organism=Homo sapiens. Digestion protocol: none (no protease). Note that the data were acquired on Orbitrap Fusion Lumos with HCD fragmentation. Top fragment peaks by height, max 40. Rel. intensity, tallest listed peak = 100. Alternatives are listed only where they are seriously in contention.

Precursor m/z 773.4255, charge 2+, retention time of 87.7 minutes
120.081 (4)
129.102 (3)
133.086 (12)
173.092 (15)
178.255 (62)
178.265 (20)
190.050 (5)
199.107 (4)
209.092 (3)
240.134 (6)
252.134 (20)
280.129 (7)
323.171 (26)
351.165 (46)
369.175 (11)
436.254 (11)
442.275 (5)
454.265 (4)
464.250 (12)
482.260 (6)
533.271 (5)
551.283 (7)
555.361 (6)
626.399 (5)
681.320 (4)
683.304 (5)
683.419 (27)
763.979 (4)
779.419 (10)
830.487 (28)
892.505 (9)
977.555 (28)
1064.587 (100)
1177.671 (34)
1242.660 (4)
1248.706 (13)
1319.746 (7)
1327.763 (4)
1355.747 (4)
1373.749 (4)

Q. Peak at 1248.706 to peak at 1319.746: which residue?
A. The gap is 71.040, which matches alanine (A), residue mass 71.037.

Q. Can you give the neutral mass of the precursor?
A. Neutral mass: 1544.836 Da; formula: (m/z − 1.00728) × 2.

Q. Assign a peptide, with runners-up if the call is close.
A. EPAAISFFGALRIPG (confident, 99%)

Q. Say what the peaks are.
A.
120.081	immonium F
173.092	y2
199.107	a2
209.092	b2-18
240.134	PAA internal
280.129	b3-18
351.165	b4-18
369.175	b4
442.275	y4
454.265	a5
464.250	b5-18
482.260	b5
551.283	b6-18
555.361	y5
626.399	y6
683.419	y7
830.487	y8
977.555	y9
1064.587	y10
1177.671	y11
1242.660	b12-18
1248.706	y12
1319.746	y13
1355.747	b13-18
1373.749	b13

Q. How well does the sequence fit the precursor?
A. With a calculated m/z of 773.4248, the error comes to +0.9 ppm.

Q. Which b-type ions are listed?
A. b4, b5 and b13.

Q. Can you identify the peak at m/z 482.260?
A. m/z 482.260 = b5; the first 5 residues (EPAAI), charge 1+.

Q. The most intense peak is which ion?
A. At m/z 1064.587: y10, corresponding to the last 10 residues (SFFGALRIPG), charge 1+.